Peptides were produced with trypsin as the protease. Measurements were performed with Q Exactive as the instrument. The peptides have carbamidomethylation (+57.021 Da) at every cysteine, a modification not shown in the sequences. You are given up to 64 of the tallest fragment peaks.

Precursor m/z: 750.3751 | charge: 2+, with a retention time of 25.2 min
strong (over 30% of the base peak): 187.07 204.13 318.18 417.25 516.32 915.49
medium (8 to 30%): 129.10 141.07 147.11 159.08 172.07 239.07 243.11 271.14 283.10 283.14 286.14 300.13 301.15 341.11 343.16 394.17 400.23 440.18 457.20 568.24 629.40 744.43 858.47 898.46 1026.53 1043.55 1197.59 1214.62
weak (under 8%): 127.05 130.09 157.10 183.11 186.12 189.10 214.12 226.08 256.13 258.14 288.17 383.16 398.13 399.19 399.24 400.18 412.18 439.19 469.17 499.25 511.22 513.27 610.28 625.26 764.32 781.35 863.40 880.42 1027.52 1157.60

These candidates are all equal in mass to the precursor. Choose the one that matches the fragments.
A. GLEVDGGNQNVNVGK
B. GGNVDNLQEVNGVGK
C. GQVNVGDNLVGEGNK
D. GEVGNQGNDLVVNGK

Result: D, GEVGNQGNDLVVNGK.

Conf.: 0.99
Identified fragments: 147.11: y1, 204.13: y2, 318.18: y3, 417.25: y4, 516.32: y5, 629.40: y6, 744.43: y7, 858.47: y8, 915.49: y9, 1043.55: y10, 1157.60: y11, 1214.62: y12, 187.07: b2, 286.14: b3, 343.16: b4, 457.20: b5, 129.10: y1-H2O, 130.09: y1-NH3, 186.12: y2-H2O, 301.15: y3-NH3, 399.24: y4-H2O, 898.46: y9-NH3, 1026.53: y10-NH3, 513.27: y10-H2O^2, 1197.59: y12-NH3, 439.19: b5-H2O, 440.18: b5-NH3, 568.24: b6-NH3, 625.26: b7-NH3, 159.08: a2, 258.14: a3, 157.10: internal-VG, 172.07: internal-GN, 214.12: internal-VN, 243.11: internal-NQ, 271.14: internal-VGN, 300.13: internal-GNQ